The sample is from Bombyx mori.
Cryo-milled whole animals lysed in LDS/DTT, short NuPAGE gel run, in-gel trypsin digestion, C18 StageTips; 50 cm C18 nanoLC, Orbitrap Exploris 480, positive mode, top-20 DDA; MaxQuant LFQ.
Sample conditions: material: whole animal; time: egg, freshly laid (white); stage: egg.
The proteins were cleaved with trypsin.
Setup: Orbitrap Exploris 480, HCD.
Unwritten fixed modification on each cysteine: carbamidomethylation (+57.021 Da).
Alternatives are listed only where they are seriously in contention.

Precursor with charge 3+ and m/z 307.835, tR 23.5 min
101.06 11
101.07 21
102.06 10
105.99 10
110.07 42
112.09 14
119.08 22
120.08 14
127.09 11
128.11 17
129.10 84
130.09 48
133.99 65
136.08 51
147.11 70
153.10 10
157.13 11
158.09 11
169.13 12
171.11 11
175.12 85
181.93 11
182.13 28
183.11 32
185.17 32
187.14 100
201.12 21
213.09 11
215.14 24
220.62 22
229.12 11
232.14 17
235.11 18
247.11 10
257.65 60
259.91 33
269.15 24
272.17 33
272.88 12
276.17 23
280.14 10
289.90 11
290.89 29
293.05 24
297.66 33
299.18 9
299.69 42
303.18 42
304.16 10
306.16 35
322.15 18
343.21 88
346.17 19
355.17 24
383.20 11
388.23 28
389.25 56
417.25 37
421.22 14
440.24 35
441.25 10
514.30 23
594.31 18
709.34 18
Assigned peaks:
m/z 110.07: H immonium
m/z 112.09: R-17 immonium
m/z 158.09: y1-17
m/z 175.12: y1
m/z 185.17: a2
m/z 220.62: y4(2+)
m/z 232.14: y2
m/z 269.15: y5(2+)
m/z 297.66: y6(2+)
m/z 303.18: y3
m/z 306.16: internal PHA
m/z 346.17: y7-18(2+)
m/z 355.17: y7(2+)
m/z 440.24: y4
m/z 594.31: y6
m/z 709.34: y7
Likeliest peptide: VIDGPHAGR (99%)
Modified residues: none
Molecular formula: C39H64N14O12
Calculated mass: 920.4828 Da
Matched intensity: 26%
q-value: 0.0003
Neutral mass: 920.483 Da
Order not shown by the fragments: V1-I2